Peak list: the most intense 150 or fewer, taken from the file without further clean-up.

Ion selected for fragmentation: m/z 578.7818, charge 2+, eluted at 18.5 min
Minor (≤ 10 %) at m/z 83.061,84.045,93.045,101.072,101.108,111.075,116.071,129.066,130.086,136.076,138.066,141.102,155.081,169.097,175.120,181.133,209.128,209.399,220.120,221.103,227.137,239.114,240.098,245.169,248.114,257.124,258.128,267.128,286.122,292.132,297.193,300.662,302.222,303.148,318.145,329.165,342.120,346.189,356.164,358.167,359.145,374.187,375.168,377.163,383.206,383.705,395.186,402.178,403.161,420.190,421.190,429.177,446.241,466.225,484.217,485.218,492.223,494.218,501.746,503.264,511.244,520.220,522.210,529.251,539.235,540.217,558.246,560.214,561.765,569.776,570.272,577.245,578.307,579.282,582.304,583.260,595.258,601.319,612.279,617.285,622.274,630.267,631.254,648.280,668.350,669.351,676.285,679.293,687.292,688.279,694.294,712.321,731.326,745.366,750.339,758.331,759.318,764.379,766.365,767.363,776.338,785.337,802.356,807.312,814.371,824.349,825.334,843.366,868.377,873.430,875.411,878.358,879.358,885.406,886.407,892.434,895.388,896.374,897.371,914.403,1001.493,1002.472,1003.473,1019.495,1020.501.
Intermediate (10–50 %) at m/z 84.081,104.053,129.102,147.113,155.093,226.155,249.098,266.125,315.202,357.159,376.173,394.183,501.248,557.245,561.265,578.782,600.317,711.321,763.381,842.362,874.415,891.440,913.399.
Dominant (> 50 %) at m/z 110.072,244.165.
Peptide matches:
1. HQQYPGMAPK 0.99
Modified residues: none
Chemical formula: C51H77N15O14S
Monoisotopic mass: 1155.5495 Da
Intensity explained: 78%
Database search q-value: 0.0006
Precursor neutral mass: 1155.549 Da
Cleavage: one end was not made by the enzyme
Stretches of unproven order: none
Identified fragments: 147.113: y1, 244.165: y2, 315.202: y3, 446.241: y4, 503.264: y5, 600.317: y6, 300.662: y6^2, 763.381: y7, 891.440: y8, 1019.495: y9, 266.125: b2, 394.183: b3, 557.245: b4, 711.321: b6, 356.164: b6^2, 842.362: b7, 913.399: b8, 129.102: y1-H2O, 130.086: y1-NH3, 226.155: y2-H2O, 227.137: y2-NH3, 297.193: y3-H2O, 874.415: y8-NH3, 1002.472: y9-NH3, 248.114: b2-H2O, 249.098: b2-NH3, 376.173: b3-H2O, 539.235: b4-H2O, 540.217: b4-NH3, 694.294: b6-NH3, 824.349: b7-H2O, 825.334: b7-NH3, 895.388: b8-H2O, 896.374: b8-NH3, 529.251: a4, 814.371: a7, 885.406: a8, 569.776: prec-H2O^2, 578.782: prec^2, 141.102: int(AP-CO), 155.081: int(PG), 169.097: int(AP), 257.124: int(QQ), 286.122: int(PGM), 318.145: int(YPG), 357.159: int(PGMA), 420.190: int(QQY), 84.045: imm. Q-NH3, 84.081: imm. K-NH3, 101.072: imm. Q, 101.108: imm. K, 104.053: imm. M, 110.072: imm. H, 136.076: imm. Y, 111.075: imm. H 13C, 245.169: y2 13C, 258.128: int(QQ) 13C, 267.128: b2 13C, 395.186: b3 13C, 421.190: int(QQY) 13C, 558.246: b4 13C, 570.272: prec-H2O^2 13C, 579.282: prec^2 13C, 601.319: y6 13C, 712.321: b6 13C, 764.379: y7 13C, 843.366: b7 13C, 875.411: y8-NH3 13C, 886.407: a8 13C, 897.371: b8-NH3 13C, 914.403: b8 13C, 1003.473: y9-NH3 13C, 1020.501: y9 13C

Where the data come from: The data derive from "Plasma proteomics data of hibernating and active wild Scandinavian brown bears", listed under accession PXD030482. Taxon: Ursus arctos arctos. Digestion: trypsin. Mass spectrometer Q Exactive HF, fragmentation HCD.